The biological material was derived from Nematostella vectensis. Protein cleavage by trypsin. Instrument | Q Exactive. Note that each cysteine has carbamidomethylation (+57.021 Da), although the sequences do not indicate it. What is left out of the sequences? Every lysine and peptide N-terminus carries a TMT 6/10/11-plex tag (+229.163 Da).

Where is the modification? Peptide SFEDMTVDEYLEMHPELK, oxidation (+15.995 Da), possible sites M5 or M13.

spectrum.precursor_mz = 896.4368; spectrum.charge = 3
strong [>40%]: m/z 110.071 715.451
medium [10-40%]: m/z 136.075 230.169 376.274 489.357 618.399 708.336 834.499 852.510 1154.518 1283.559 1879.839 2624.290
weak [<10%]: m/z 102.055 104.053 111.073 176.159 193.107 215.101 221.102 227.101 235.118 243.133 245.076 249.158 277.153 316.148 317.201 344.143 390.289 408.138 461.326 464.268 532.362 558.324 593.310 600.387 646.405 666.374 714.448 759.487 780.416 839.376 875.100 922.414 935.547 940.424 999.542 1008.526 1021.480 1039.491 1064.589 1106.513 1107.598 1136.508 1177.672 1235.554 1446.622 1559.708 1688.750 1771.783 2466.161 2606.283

The ion evidence from b5 at 839.376, b8 at 1154.518 and b9 at 1283.559 matches a modified M13 and not a modification on M5. The position is M13, as in SFEDMTVDEYLEM(+15.99)HPELK.

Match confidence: firm
Interpreted peaks:
immonium E: 102.055
immonium M: 104.053
immonium H: 110.071
immonium H M+1: 111.073
immonium Y: 136.075
internal VD: 215.101
internal PE: 227.101
tag ion: 230.169
internal HP: 235.118
internal LE: 243.133
internal ED: 245.076
internal YL-28: 249.158
internal YL: 277.153
internal TVD: 316.148
b1: 317.201
internal VDE: 344.143
y1: 376.274
internal DEY: 408.138
b2: 464.268
y2: 489.357
b3: 593.310
y3-18: 600.387
y3: 618.399
b4: 708.336
y4: 715.451
y5-18: 834.499
b5: 839.376
y5: 852.510
precursor-64^3: 875.100
b6-18: 922.414
y6-64: 935.547
b6: 940.424
y6: 999.542
b7-18: 1021.480
b7: 1039.491
y7-64: 1064.589
b8-18: 1136.508
b8: 1154.518
y8-64: 1177.672
b9: 1283.559
b10: 1446.622
b11: 1559.708
b12: 1688.750
b13-64: 1771.783